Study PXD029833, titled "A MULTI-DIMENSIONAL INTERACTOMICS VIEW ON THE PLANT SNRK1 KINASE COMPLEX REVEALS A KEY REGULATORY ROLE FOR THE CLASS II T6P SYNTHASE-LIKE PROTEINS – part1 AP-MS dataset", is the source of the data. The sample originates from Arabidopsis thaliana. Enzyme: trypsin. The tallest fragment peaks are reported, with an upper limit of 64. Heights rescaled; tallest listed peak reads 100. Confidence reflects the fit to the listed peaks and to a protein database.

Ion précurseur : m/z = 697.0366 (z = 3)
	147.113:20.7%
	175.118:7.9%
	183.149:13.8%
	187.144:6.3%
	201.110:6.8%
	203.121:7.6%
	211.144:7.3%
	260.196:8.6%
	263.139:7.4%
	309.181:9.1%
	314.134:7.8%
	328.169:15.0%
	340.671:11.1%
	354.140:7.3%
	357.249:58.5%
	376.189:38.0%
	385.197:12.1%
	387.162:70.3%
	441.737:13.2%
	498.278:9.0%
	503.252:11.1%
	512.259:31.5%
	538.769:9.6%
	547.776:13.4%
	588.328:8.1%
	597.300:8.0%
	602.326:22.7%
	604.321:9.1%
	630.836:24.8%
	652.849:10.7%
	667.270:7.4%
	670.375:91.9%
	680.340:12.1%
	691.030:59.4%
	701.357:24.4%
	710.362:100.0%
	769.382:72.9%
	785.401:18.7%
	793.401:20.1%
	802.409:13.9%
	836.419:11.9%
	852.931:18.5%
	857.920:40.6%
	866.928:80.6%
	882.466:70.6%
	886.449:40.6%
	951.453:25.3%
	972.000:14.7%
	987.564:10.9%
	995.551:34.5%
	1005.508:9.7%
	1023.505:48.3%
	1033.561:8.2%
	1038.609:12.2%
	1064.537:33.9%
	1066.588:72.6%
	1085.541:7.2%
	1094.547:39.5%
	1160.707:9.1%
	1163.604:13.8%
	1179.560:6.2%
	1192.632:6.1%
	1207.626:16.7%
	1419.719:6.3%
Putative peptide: RDDPLTAIIAHTDPSEPLK (99%)
PTMs: none; Molecular formula: C91H149N25O31; Theoretical neutral mass: 2088.0851 Da; Share of listed intensity explained: 82%; Observed mass: 2088.088 Da
Labelled peaks: {"147.113": "y1", "260.196": "y2", "357.249": "y3", "670.375": "y6", "785.401": "y7", "886.449": "y8", "1023.505": "y9", "512.259": "y9++", "1094.547": "y10", "547.776": "y10++", "1207.626": "y11", "604.321": "y11++", "387.162": "b3", "597.300": "b5", "769.382": "b7", "385.197": "b7++", "882.466": "b8", "441.737": "b8++", "995.551": "b9", "498.278": "b9++", "1066.588": "b10", "602.326": "b11++", "652.849": "b12++", "1419.719": "b13", "710.362": "b13++", "802.409": "b15++", "866.928": "b16++", "972.000": "b18++", "503.252": "y9-H2O++", "538.769": "y10-H2O++", "680.340": "b6-H2O", "340.671": "b6-H2O++", "376.189": "b7-H2O++", "701.357": "b13-H2O++", "793.401": "b15-H2O++", "857.920": "b16-H2O++", "691.030": "parent-H2O+++", "183.149": "int PL-CO", "211.144": "int PL", "314.134": "int TDP", "354.140": "int HTD"}